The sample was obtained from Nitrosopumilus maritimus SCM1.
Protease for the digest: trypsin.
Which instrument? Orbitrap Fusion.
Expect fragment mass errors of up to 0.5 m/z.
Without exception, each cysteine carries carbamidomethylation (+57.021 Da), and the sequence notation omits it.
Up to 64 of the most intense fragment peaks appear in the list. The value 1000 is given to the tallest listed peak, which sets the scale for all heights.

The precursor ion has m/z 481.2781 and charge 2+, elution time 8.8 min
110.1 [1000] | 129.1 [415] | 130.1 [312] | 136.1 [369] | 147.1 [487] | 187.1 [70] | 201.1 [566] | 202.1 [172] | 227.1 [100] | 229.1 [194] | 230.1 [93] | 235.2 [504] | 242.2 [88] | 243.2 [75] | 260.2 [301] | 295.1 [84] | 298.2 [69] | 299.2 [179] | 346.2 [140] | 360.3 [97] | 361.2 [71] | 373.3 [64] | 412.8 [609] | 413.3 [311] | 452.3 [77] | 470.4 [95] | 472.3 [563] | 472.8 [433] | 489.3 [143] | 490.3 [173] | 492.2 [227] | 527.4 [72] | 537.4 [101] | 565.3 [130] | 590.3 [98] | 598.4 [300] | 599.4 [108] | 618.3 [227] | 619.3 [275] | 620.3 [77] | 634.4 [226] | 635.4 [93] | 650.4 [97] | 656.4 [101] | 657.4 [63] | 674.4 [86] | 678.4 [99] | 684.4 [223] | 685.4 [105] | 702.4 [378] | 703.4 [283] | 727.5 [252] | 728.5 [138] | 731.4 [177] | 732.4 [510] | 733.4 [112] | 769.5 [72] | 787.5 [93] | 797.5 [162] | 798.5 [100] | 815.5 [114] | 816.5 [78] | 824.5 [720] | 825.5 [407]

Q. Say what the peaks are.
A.
  824.5 y8
  412.8 y8++
  472.3 p-H2O++
  235.2 b2
  147.1 y1
  129.1 y1-H2O
  825.5 y8 isotope
  702.4 b7
  260.2 y2
  598.4 y6
  727.5 y7
  492.2 b5
  684.4 b7-H2O
  797.5 b8-H2O
  346.2 b3-H2O
  728.5 y7 isotope
  815.5 b8
  599.4 y6 isotope
  685.4 b7-H2O isotope
  798.5 b8-H2O isotope
  470.4 y4
  787.5 a8
  242.2 y2-H2O
  674.4 a7
  452.3 y4-H2O
  527.4 y5
  373.3 y3

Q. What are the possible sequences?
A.
1. HPEAGPLLK - 0.99

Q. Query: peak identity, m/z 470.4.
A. m/z 470.4 is identified as y4, representing the last 4 residues (PLLK), charge 1+.

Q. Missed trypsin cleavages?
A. None present.